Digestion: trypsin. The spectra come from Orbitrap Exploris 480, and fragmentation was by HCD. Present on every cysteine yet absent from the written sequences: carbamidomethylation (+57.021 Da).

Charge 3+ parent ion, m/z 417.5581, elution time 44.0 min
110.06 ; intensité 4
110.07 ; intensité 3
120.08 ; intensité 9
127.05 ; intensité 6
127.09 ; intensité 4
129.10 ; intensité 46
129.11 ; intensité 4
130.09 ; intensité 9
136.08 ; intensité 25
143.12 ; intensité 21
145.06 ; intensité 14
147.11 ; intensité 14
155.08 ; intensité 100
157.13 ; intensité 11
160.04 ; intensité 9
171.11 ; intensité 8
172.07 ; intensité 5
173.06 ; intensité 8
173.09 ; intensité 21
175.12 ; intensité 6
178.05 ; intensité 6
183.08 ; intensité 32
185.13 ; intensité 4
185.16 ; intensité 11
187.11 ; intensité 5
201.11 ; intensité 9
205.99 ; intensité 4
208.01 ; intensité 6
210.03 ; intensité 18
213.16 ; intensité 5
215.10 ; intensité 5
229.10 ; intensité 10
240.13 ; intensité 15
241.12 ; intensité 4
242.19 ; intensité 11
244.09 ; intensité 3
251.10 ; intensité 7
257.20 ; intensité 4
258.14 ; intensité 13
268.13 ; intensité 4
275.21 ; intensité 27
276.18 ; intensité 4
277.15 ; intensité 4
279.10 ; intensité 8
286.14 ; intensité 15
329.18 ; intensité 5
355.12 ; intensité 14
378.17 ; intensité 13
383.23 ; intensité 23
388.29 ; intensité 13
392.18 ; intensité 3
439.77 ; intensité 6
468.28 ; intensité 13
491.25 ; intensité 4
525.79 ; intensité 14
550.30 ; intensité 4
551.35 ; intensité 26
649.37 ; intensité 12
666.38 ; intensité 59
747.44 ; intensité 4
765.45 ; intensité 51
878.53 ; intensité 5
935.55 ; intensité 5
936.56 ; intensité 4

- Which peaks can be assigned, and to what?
  129.10 = y1-H2O+, 130.09 = y1-NH3+, 136.08 = immonium Y, 143.12 = int(GI-CO), 145.06 = int(DG-CO), 147.11 = y1+, 171.11 = int(GI), 173.06 = int(DG), 173.09 = a2+, 183.08 = b2-H2O+, 185.16 = int(IV-CO), 187.11 = int(VD-CO), 213.16 = int(IV), 215.10 = int(VD), 242.19 = int(LK), 244.09 = int(ADG), 251.10 = int(DY-CO), 257.20 = y2-H2O+, 275.21 = y2+, 276.18 = y4++, 277.15 = int(YL), 279.10 = int(DY), 286.14 = int(DGI), 355.12 = b4-H2O+, 378.17 = int(VDY), 383.23 = y6++, 388.29 = y3+, 392.18 = int(DYL), 439.77 = y7++, 468.28 = y8++, 491.25 = int(IVDY), 525.79 = y9++, 551.35 = y4+, 666.38 = y5+, 747.44 = y6-H2O+, 765.45 = y6+, 878.53 = y7+

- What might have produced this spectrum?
    EADGIVDYLKK	99%

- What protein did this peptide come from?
  Protein disulfide-isomerase (Gm pdil-1, I7FST9, Glycine max), residues 142 to 152; number of other genes with the same peptide: 5.